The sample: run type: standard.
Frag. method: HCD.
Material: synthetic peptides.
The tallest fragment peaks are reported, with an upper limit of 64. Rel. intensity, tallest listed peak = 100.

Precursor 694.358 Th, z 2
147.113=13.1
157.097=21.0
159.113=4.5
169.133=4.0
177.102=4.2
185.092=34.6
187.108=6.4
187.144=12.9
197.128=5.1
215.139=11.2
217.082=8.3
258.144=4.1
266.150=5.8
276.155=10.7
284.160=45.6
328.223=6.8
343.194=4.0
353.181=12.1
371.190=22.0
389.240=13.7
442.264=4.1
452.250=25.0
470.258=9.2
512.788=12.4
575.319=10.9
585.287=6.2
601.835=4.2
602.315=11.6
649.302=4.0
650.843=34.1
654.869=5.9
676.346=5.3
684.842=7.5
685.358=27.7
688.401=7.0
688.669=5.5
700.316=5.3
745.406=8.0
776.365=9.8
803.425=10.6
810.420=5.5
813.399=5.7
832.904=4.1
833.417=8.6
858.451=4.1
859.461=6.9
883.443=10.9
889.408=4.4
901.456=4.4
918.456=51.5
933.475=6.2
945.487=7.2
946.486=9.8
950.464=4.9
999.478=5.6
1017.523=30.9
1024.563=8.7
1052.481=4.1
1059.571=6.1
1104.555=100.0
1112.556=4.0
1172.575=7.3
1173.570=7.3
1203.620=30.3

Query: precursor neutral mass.
From (m/z − 1.00728) × 2 we get 1386.701 Da.

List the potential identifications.
SPVSVDDLWLEK (0.99)

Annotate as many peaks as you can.
1104.555 y(9)
918.456 y(7)
284.160 b(3)
185.092 b(2)
650.843 y(11)^2
1017.523 y(8)
1203.620 y(10)
685.358 parent-18^2
452.250 b(5)-18
371.190 b(4)
157.097 a(2)
389.240 y(3)
147.113 y(1)
353.181 b(4)-18
602.315 y(10)^2
575.319 y(4)
276.155 y(2)
803.425 y(6)
470.258 b(5)
688.401 y(5)
187.108 VS internal
585.287 b(6)
266.150 b(3)-18
813.399 b(8)
999.478 b(9)
700.316 b(7)
197.128 PV internal
159.113 VS-28 internal
442.264 a(5)
258.144 y(2)-18
169.133 PV-28 internal
1112.556 b(10)

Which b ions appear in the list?
b2, b3, b4, b5, b6, b7, b8, b9 and b10.

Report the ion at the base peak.
The m/z 1104.555 peak is y(9), meaning the last 9 residues (SVDDLWLEK), charge 1+.